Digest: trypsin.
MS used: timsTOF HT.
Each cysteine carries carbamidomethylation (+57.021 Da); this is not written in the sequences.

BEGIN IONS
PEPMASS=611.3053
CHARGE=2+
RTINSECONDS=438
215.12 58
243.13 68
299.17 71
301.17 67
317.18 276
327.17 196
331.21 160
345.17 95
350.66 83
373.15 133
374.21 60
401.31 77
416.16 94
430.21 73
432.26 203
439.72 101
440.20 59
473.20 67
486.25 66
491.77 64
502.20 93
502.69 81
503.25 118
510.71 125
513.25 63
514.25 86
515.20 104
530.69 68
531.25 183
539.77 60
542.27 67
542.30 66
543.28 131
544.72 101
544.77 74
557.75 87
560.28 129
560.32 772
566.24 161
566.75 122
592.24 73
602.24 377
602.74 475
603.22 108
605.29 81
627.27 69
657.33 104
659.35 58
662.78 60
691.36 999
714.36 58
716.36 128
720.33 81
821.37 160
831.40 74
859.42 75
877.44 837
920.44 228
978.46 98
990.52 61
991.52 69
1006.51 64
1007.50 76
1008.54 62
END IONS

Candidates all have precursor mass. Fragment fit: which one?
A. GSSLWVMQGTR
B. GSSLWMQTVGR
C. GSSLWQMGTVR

GSSLWMQTVGR, labeled B. The b and y ion matches total 5 for A, 8 for B and 6 for C.

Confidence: very strong, 99%
Marked peaks: 215.12 y2-NH3; 317.18 a4; 327.17 b4-H2O; 331.21 y3; 345.17 b4; 432.26 y4; 513.25 b5-H2O; 531.25 b5; 542.30 y5-H2O; 560.32 y5; 691.36 y6; 859.42 y7-H2O; 877.44 y7; 990.52 y8; 991.52 y8 isotope